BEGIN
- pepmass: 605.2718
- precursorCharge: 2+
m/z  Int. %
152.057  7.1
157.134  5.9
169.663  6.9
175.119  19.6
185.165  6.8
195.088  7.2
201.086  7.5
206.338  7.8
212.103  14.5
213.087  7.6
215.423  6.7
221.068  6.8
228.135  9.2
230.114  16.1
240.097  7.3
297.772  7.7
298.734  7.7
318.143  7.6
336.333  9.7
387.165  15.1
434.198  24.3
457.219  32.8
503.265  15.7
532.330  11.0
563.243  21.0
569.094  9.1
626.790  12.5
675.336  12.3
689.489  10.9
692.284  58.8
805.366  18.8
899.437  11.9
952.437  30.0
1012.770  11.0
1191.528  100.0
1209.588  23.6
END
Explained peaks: 175.119 [y1], 434.198 [y4], 563.243 [y5], 692.284 [y6], 805.366 [y7], 952.437 [y8], 240.097 [b2-H2O], 387.165 [b3-H2O], 230.114 [a2]
Leading candidate: QEFLEEGSDR [99%]
Modifications: none
Molecular formula: C50H76N14O21
Mass error: -1.6 ppm
Intensity explained: 36%
Bond coverage: 6 of 9
Protein match: Rho guanine nucleotide exchange factor 18 (Arhgef18, Q6P9R4)
Residues: 552-561
Taxon: Mus musculus
Precursor neutral mass: 1208.529 Da
Residues the ladder does not order: Q1-E2, G7-D9

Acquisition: The sample material stems from Mus musculus. The study identifies RNA sequence elements in mouse 3′ UTRs that direct transcripts to neurites, using a massively parallel reporter assay in neuronal cell lines. Proteins binding the identified localization elements were found by pull-down with desthiobiotinylated RNA probes from lysates of differentiated CAD or N2a cells, followed by LC-MS/MS. Sample details: material: RNA pull-down eluate from differentiated neuronal cell lysate; extract: desthiobiotinylated RNA affinity purification. Protease used: trypsin. Spectrometer: Q Exactive HF. Fragment m/z values are singly charged equivalents where a charge could be assigned, and as recorded otherwise.